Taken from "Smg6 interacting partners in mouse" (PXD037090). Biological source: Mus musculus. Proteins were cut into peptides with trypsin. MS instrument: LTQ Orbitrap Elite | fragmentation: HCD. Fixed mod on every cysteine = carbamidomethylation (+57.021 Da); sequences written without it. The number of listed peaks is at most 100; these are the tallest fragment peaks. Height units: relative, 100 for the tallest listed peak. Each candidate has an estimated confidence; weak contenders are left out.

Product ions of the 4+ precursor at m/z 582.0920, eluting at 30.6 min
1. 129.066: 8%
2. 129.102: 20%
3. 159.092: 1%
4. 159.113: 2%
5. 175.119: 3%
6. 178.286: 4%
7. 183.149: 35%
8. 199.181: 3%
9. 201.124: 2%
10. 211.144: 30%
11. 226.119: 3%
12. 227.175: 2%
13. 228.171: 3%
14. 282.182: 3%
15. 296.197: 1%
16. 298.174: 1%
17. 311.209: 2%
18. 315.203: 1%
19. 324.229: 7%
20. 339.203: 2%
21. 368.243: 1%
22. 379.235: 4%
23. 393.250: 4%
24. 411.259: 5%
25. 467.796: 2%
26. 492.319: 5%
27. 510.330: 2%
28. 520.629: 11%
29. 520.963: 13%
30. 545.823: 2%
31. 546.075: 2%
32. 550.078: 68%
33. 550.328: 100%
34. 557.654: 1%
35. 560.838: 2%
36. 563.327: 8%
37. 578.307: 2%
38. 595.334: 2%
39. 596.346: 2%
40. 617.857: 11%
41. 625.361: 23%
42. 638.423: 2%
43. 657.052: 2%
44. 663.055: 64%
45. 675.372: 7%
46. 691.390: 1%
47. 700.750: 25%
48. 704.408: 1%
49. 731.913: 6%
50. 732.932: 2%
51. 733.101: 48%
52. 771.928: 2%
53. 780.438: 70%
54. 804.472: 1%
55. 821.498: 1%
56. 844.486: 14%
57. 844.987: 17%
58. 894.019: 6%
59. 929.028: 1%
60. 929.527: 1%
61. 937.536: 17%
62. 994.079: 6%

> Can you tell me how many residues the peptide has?
The peptide is 20 residues long.

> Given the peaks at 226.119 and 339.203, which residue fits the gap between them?
Subtraction gives 113.084, which matches the residue mass of leucine or isoleucine (L/I) (113.084).

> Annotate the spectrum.
175.119 y1 +R | 595.334 y4 +YTR | 821.498 y6 +LI | 467.796 y7++ +L | 560.838 y8++ +W | 617.857 y9++ +N | 675.372 y10++ +D | 731.913 y11++ +L | 780.438 y12++ +P | 520.629 y12+++ | 844.486 y13++ +K | 563.327 y13+++ | 894.019 y14++ +V | 596.346 y14+++ | 937.536 y15++ +S | 625.361 y15+++ | 994.079 y16++ +I | 663.055 y16+++ | 700.750 y17+++ +L | 733.101 y18+++ +P | 550.078 y18++++ | 129.066 b2 +GA | 226.119 b3 +P | 339.203 b4 +L | 578.307 y4-NH3 | 691.390 y5-NH3 | 804.472 y6-NH3 | 771.928 y12-NH3++ | 929.028 y15-NH3++ | 311.209 a4 | 183.149 internal PL-CO | 199.181 internal LI-CO | 201.124 internal IS | 211.144 internal PL | 227.175 internal LI | 228.171 internal VK | 282.182 internal APL | 315.203 internal SVK | 324.229 internal PLI | 411.259 internal PLIS | 510.330 internal PLISV | 638.423 internal PLISVK | 159.092 W immonium | 520.963 y12+++ 13C | 550.328 y18++++ 13C | 844.987 y13++ 13C | 929.527 y15-NH3++ 13C

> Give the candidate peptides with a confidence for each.
GAPLISVKPLDNWLLIYTRR (confident, 99%)